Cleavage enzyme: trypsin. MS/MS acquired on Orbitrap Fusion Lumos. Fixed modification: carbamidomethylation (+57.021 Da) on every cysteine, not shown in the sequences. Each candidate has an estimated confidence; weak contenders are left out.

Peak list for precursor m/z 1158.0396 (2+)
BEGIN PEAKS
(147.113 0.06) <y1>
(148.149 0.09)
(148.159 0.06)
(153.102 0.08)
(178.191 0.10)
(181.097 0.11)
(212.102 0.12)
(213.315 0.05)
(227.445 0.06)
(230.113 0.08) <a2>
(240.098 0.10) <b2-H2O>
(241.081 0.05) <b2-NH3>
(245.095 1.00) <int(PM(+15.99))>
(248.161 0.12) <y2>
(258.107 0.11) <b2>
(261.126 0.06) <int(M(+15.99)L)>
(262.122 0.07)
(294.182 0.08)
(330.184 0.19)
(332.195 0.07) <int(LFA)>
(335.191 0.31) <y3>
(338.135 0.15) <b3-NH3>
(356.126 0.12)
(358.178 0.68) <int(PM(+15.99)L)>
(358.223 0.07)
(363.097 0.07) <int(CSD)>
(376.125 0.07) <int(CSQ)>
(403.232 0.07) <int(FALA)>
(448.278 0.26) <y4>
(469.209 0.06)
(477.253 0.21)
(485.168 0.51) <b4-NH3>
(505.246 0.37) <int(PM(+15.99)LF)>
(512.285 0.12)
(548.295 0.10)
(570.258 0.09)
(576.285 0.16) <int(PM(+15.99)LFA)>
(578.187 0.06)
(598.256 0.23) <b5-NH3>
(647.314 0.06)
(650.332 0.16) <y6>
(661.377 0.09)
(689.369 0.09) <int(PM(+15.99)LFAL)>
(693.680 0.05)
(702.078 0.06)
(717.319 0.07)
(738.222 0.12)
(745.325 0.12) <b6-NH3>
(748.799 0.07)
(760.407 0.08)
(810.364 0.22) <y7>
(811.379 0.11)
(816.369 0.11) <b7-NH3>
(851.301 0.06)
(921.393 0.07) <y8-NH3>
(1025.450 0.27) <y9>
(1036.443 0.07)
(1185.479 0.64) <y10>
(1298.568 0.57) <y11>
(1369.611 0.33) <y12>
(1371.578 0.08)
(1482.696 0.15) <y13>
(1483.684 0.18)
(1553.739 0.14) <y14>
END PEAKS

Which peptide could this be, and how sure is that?
QEPM(+15.99)LFALAICSQCSDISTK
How sure: 99%

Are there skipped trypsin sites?
None.

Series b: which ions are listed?
b2.

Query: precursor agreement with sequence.
Compared with the calculated m/z (1158.0394), the error amounts to +0.1 ppm.

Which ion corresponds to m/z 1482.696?
At m/z 1482.696: y13, corresponding to the last 13 residues (LAICSQCSDISTK), charge 1+.